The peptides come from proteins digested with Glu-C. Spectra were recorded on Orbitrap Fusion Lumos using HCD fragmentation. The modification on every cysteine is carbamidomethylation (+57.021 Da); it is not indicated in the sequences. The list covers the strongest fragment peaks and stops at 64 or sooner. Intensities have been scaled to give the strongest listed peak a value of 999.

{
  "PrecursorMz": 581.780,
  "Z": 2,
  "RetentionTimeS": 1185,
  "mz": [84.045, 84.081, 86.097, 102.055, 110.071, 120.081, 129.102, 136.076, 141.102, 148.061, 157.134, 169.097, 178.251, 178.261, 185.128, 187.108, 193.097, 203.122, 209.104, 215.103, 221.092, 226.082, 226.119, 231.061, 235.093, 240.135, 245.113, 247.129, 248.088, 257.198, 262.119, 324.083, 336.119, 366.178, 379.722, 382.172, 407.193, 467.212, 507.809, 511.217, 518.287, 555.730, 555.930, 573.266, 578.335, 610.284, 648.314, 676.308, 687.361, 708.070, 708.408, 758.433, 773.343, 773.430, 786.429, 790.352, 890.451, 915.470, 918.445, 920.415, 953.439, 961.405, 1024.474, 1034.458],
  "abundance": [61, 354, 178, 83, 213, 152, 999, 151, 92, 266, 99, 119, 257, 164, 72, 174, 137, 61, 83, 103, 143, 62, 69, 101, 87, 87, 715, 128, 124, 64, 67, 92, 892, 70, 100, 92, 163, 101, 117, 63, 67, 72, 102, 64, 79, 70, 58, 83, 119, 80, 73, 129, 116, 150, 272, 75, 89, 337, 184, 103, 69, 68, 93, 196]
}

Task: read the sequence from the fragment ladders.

Converting the precursor at m/z 581.780 (2+) to neutral mass gives 1161.545 Da.

We read the y series from the C-terminus, starting from water plus a proton (19.018):
y1 148.061: +129.043 = E
y2 245.113: +97.052 = P
y3 382.172: +137.059 = H
y4 511.217: +129.045 = E
y5 610.284: +99.067 = V
y6 773.343: +163.059 = Y
y7 920.415: +147.072 = F
y8 1034.458: +114.043 = N
Taking the last y ion from MH+ leaves 128.09 = K

The spectrum matches KNFYVEHPE, whose calculated mass is 1161.545 Da.

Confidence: 0.99
Peaks accounted for: {"y_2": 245.113, "Imm-K-17": 84.081, "y_1": 148.061, "Imm-H": 110.071, "y_8": 1034.458, "b_7": 918.445, "Imm-F": 120.081, "Imm-Y": 136.076, "y_6": 773.343, "y_7": 920.415, "y_3": 382.172, "a_7": 890.451, "Imm-E": 102.055, "int VEH": 366.178, "y_5": 610.284, "b_2-17": 226.119, "p-17^2+": 573.266, "y_4": 511.217, "Imm-E-18": 84.045}